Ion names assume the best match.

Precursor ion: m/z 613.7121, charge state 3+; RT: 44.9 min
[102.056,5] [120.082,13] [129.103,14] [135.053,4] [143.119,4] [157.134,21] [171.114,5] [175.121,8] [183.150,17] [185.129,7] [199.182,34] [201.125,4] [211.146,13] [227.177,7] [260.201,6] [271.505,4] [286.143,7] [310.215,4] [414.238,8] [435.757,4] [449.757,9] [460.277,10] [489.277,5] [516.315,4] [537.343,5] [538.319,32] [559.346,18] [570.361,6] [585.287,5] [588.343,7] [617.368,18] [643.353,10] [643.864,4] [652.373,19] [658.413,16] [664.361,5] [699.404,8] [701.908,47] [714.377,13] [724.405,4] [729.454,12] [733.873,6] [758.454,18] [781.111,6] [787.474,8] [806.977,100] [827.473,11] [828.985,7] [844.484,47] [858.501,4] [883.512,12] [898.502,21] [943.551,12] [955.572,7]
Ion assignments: no ion series assigned
Sequence: unidentified
Measured neutral mass: 1838.114 Da

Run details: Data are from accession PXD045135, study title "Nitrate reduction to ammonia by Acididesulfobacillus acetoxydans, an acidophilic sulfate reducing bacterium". The sample was sourced from Acididesulfobacillus acetoxydans. Experimental condition: strain: DSM 29876; material: cells; medium: anoxic basal medium with glycerol and yeast extract; time: mid-exponential phase; treatment: nitrate as electron acceptor (20 mM nitrate). Enzyme: trypsin. Spectra were recorded on Orbitrap Exploris 480 using HCD fragmentation.